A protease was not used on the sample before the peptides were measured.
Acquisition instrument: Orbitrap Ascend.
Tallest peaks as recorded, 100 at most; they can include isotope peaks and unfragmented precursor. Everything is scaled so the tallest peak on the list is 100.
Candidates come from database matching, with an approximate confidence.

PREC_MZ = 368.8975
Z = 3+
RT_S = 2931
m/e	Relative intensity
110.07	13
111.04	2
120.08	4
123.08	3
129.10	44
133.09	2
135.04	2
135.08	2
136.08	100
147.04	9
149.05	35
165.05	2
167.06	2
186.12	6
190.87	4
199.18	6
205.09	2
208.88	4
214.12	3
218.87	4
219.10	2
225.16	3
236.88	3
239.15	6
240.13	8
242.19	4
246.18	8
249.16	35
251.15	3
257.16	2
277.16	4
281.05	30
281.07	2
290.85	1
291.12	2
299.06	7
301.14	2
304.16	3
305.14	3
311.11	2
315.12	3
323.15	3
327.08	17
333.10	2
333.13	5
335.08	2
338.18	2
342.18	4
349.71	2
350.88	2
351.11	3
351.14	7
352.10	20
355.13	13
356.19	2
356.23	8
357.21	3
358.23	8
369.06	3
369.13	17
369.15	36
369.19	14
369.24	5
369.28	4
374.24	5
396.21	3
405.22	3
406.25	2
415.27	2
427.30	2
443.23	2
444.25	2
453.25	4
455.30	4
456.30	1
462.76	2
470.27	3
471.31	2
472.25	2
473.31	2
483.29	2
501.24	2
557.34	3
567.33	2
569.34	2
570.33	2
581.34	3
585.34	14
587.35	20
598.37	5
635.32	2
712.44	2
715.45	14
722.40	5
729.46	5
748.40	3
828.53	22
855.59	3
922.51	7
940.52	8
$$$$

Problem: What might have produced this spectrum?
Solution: YILKNVQKV, probability 0.99

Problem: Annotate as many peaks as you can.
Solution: Y immonium = 136.08, a2 = 249.16, y7 = 828.53, y5 = 587.35, y6 = 715.45, y2 = 246.18, y3-H2O = 356.23, y6++ = 358.23, y3 = 374.24, y4-H2O = 455.30, internal NVQ = 342.18, b2 = 277.16, y3-NH3 = 357.21, internal KNVQ = 470.27, y6-NH3++ = 349.71, y4 = 473.31, y5-NH3 = 570.33, y7-NH3++ = 406.25, y8++ = 471.31, y4-H2O 13C = 456.30

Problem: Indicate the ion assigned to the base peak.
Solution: For m/z 136.08, the assignment is Y immonium: the immonium ion of tyrosine.

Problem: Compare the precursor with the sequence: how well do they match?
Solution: The expected m/z is 368.8974, making the error +0.4 ppm.

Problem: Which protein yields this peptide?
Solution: Protein FAM83B (FAM83B, Q5T0W9), residues 63 to 71.

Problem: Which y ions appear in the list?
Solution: y2, y3, y4, y5, y6, y7 and y8.